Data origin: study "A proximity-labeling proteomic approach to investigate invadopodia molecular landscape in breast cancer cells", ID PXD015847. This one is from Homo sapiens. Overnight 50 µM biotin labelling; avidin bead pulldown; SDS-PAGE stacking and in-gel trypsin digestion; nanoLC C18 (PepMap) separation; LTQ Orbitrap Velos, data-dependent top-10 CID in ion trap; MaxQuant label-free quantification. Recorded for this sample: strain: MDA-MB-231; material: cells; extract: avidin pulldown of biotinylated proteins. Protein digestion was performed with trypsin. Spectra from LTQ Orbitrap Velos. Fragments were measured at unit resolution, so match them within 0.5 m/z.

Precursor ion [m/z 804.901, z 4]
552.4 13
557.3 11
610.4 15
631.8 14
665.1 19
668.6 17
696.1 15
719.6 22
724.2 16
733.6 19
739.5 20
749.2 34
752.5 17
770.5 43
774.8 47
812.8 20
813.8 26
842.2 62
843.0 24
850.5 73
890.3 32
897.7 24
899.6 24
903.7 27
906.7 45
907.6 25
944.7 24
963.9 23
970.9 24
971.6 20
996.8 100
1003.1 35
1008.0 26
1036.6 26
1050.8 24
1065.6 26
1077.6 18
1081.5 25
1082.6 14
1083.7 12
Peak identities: none
Call: unidentified